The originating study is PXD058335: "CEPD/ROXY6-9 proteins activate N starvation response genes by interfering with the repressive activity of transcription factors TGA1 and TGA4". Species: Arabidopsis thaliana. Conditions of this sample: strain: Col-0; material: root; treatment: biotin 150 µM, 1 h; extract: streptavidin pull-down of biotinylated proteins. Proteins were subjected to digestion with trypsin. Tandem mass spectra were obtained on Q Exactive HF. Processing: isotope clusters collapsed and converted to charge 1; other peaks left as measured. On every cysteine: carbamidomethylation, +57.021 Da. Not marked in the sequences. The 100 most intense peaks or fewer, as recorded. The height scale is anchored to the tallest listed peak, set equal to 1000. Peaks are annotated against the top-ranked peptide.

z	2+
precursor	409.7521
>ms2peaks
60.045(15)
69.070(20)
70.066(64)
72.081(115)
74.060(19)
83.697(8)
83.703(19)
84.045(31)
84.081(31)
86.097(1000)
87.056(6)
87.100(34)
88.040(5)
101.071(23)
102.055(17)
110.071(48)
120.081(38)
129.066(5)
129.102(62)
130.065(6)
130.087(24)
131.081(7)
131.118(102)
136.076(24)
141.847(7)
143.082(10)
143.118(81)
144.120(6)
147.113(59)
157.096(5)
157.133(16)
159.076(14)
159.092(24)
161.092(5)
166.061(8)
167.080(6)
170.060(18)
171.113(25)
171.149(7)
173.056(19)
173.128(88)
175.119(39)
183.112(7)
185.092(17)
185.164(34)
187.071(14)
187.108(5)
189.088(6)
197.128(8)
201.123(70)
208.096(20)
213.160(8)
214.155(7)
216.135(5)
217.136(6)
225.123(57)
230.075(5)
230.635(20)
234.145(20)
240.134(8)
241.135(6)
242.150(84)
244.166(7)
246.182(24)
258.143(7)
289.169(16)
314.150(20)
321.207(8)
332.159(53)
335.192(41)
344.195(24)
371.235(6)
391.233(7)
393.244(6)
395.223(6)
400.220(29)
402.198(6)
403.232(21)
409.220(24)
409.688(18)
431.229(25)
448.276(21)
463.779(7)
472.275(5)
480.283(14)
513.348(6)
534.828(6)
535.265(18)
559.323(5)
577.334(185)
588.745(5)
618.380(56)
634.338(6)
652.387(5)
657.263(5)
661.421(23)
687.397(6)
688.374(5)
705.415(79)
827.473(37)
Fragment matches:
immonium L/I 86.097
a2 173.128
GI-CO internal 143.118
y7 705.415
b2 201.123
y1-H2O 129.102
y1 147.113
y6 618.380
y3 335.192
immonium L/I 13C 87.100
immonium K-NH3 84.081
GI internal 171.113
y1-NH3 130.087
y4 448.276
y2 234.145
immonium T 74.060
immonium S 60.045
b3-H2O 240.134
b2-H2O 183.112
b3 258.143
y7-H2O 687.397
GI-CO internal 13C 144.120
TS internal 189.088
y2-H2O 216.135
TS-CO internal 161.092
First choice: ISGILTSK
How sure: firm
PTMs: none; Calculated monoisotopic mass: 817.4909 Da; Precursor mass error: -1.6 ppm; From protein: CBS domain-containing protein CBSCBSPB3 (CBSCBSPB3, Q9LF97); Residues: 273-280; Organism: Arabidopsis thaliana; Order not fixed by the main ion series: none